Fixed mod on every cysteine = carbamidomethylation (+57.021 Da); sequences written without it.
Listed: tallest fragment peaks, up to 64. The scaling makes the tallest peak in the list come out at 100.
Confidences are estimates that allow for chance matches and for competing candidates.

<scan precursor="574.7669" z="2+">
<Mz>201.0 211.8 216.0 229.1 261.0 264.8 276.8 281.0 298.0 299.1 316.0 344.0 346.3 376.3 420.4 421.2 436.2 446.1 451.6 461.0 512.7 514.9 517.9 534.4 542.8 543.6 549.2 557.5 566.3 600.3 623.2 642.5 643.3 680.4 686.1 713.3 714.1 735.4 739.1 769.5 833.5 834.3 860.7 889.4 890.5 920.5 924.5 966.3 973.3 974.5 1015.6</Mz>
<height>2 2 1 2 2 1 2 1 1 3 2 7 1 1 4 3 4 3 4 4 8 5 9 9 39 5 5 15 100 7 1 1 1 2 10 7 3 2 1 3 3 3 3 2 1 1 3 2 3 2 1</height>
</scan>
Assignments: 436.2: y3 +NM[Oxidation]R, 549.2: y4 +I, 686.1: y5 +H, 833.5: y6 +F, 461.0: y7²⁺ +S, 517.9: y8²⁺ +N, 316.0: b3 +NNS, 600.3: b5 +FH, 713.3: b6 +I, 299.1: b3-NH3, 446.1: b4-NH3, 201.0: a2, 714.1: b6 iso1
ID: NNSFHINM[Oxidation]R
Reliability: 0.99
Calculated mass: 1147.5193 Da
Precursor error: -0.0 ppm
Matched intensity: 20%
Cleavages seen: 6 of 8
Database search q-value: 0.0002
Source protein: Intermembrane lipid transfer protein VPS13D (VPS13D, Q5THJ4)
Residues: 3475-3483
Order not shown by the fragments: N7-R9

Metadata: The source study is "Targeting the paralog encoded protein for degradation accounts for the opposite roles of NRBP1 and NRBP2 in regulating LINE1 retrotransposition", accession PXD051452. Sample: Homo sapiens. CHAPS lysis, anti-NRBP1/2 or IgG immunoprecipitation on Protein G Dynabeads, 4–12% Bis-Tris gel, in-gel trypsin digestion; nanoLC C18 on LTQ Orbitrap XL (TOP5) or Orbitrap Elite (TOP25), data-dependent acquisition. Sample details: strain: MCF-7; material: cells; extract: immunoprecipitate, in-gel trypsin digest. Digestion was done with trypsin. MS2 resolution: low (0.5 m/z tolerance).